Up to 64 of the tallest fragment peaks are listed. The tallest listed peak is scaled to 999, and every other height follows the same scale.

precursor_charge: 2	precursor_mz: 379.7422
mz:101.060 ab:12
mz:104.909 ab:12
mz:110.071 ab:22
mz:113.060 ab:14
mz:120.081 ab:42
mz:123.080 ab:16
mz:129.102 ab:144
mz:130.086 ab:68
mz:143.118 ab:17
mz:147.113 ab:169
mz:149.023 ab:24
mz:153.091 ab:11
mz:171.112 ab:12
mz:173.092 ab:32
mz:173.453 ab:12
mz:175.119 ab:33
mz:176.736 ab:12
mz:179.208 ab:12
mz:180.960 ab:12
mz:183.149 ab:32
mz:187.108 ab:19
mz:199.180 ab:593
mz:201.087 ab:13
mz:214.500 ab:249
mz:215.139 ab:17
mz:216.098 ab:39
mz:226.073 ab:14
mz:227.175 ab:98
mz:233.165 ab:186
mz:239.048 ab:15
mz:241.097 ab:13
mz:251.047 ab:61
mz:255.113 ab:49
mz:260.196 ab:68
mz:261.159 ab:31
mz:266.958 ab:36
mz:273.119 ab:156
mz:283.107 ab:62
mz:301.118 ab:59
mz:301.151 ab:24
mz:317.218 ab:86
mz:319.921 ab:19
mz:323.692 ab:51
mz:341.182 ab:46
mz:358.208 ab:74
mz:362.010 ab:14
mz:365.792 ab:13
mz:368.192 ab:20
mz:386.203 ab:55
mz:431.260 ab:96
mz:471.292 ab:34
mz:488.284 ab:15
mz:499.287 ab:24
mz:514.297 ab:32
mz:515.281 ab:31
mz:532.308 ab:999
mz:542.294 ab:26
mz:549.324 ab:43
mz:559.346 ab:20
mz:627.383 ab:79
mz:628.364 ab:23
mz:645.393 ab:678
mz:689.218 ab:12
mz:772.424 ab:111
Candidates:
1. ILTNGLK, 0.99
Mods: none | Formula: C34H63N9O10 | Calculated monoisotopic mass: 757.4698 Da | Error: +0.1 ppm | Backbone bonds with an ion: 6 of 6 | Organism: Synechocystis sp. | Order taken from the database: none
Fragment matches:
129.102 y1-H2O
130.086 y1-NH3
143.118 int GL-CO
147.113 y1
171.112 int GL
199.180 a2
215.139 int LT
216.098 int TN
227.175 b2
260.196 y2
273.119 int TNG
317.218 y3
386.203 int LTNG
431.260 y4
471.292 a5
499.287 b5
514.297 y5-H2O
515.281 y5-NH3
532.308 y5
627.383 y6-H2O
628.364 y6-NH3
645.393 y6

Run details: The sample material stems from Synechocystis sp. PCC 6803. Sample conditions: strain: PCC 6803 wild type; material: cells; genotype: wild type carrying rhamnose-inducible FLAG-tagged protein plasmid; medium: CD medium, high-density cultivation; time: 24 h after rhamnose induction; extract: anti-FLAG co-immunoprecipitation eluate. Proteins were proteolysed with trypsin. Spectra were acquired on Q Exactive HF. Note that fragments of known charge are reported as if singly charged.